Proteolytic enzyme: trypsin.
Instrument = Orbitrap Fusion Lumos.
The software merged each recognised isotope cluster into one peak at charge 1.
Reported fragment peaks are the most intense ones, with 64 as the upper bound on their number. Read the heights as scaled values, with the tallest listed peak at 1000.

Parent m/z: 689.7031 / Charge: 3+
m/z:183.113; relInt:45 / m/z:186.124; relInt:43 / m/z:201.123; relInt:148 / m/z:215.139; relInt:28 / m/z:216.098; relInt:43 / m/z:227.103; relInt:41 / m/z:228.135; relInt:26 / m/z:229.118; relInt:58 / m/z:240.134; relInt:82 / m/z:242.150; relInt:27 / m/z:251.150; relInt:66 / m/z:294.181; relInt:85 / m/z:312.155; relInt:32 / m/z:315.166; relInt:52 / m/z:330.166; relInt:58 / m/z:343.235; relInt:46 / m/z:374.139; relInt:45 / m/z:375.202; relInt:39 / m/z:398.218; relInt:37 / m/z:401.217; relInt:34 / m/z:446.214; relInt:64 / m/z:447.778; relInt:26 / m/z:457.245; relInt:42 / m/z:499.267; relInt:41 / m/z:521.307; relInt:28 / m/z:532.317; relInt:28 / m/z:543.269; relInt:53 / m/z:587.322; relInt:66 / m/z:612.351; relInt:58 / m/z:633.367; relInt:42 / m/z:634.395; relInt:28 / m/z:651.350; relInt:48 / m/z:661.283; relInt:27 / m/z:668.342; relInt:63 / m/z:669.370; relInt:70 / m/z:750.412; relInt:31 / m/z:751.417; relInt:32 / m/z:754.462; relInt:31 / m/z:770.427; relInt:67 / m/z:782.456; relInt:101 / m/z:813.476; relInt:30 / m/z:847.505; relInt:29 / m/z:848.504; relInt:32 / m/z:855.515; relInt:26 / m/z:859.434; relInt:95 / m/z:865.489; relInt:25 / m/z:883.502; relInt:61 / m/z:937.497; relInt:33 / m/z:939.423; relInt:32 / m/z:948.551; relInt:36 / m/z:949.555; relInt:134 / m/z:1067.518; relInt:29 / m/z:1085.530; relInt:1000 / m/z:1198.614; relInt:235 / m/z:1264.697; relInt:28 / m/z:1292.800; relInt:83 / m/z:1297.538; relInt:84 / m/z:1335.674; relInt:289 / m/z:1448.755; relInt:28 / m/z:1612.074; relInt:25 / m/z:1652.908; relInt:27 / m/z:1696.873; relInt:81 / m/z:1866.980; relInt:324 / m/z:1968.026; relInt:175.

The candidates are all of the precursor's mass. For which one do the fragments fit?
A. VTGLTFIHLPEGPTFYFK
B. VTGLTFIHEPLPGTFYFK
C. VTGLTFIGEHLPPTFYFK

Choice A (VTGLTFIHLPEGPTFYFK).

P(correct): 0.99
Matched peaks:
- b2-H2O, 183.113
- b2, 201.123
- internal LT, 215.139
- internal PE, 227.103
- b3-H2O, 240.134
- internal IH, 251.150
- y2, 294.181
- internal FIH, 398.218
- y3, 457.245
- internal TFIH, 499.267
- y9²⁺, 543.269
- y11²⁺, 668.342
- y7, 859.434
- y9-H2O, 1067.518
- y9, 1085.530
- y10, 1198.614
- y11, 1335.674
- y12, 1448.755
- y14, 1696.873
- y16, 1866.980
- y17, 1968.026